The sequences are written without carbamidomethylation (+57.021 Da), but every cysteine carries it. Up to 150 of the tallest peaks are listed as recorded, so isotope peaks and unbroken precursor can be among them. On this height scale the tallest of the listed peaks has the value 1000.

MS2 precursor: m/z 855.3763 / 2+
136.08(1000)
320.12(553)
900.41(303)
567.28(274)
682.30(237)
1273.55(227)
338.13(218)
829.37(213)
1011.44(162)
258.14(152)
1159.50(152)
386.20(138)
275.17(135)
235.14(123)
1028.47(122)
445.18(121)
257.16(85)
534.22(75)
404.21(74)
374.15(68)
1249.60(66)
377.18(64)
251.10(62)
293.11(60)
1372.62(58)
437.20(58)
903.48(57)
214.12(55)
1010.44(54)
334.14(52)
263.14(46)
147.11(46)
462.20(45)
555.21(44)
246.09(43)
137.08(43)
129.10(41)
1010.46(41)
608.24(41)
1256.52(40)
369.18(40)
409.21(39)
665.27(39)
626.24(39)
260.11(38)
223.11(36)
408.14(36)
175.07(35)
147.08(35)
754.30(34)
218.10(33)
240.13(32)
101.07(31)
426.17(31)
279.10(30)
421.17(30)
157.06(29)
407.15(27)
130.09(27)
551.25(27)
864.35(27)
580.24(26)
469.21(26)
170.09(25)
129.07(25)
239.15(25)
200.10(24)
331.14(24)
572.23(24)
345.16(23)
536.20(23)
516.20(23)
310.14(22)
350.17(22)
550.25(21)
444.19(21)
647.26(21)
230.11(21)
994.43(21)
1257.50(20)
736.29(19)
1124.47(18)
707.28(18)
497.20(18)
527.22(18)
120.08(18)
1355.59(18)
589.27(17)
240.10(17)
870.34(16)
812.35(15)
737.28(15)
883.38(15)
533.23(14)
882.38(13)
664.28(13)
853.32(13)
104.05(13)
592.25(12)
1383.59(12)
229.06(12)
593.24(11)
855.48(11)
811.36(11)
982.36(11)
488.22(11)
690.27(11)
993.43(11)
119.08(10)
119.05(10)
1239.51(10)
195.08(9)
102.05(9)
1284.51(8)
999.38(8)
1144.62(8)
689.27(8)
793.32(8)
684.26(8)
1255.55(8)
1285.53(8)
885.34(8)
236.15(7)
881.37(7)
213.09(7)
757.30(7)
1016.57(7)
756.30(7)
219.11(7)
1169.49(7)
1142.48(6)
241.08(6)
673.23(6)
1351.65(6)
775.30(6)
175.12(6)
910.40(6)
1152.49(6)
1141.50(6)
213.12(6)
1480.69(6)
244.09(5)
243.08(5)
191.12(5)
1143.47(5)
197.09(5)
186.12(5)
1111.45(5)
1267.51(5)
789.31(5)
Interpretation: SSYVNMQAFDYEQK, secure
PTMs: none
Mass error: -1.3 ppm
Bonds covered: 11 of 13
Order not fixed by the main ion series: M6-Q7
Matched peaks: 136.08 is imm Y, 320.12 is b3-H2O, 900.41 is y7, 567.28 is y4, 682.30 is y5, 1273.55 is y10, 338.13 is b3, 829.37 is y6, 258.14 is y2-NH3, 1159.50 is y9, 386.20 is y3-H2O, 275.17 is y2, 235.14 is YV-CO internal, 257.16 is y2-H2O, 534.22 is b5-NH3, 404.21 is y3, 374.15 is NMQ internal, 377.18 is YVN internal, 251.10 is SY internal, 293.11 is YE internal, 1372.62 is y11, 437.20 is b4, 214.12 is VN internal, 1010.44 is b9-H2O, 334.14 is AFD internal, 263.14 is YV internal, 147.11 is y1, 462.20 is QAFD internal, 555.21 is FDYE internal, 246.09 is NM internal, 137.08 is imm Y isotope, 129.10 is y1-H2O, 1010.46 is y8-H2O, 1256.52 is y10-NH3, 409.21 is a4, 665.27 is y5-NH3, 260.11 is MQ internal, 223.11 is SY-CO internal, 408.14 is DYE internal, 175.07 is b2, 147.08 is a2, 218.10 is NM-CO internal, 101.07 is imm Q, 426.17 is FDY internal, 279.10 is DY internal, 421.17 is YEQ internal, 157.06 is b2-H2O, 130.09 is y1-NH3, 551.25 is b5, 864.35 is b8-NH3, 200.10 is QA internal, 331.14 is MQA internal, 345.16 is VNM internal, 536.20 is DYEQ internal, 310.14 is a3, 350.17 is SYV internal, 550.25 is y4-NH3, 497.20 is AFDY internal, 120.08 is imm F, 1355.59 is y11-NH3, 812.35 is y6-NH3, 883.38 is y7-NH3, 533.23 is b5-H2O, 104.05 is imm M, 811.36 is y6-H2O, 102.05 is imm E, 793.32 is b7-NH3, 1255.55 is y10-H2O, 236.15 is YV-CO internal isotope, 219.11 is AF internal, 1142.48 is y9-NH3, 1141.50 is y9-H2O, 191.12 is AF-CO internal, 1143.47 is b10, 186.12 is VN-CO internal

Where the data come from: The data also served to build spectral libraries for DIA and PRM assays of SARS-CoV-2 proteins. Peptides were generated by digestion with trypsin. The peptides were measured on Orbitrap Fusion Lumos.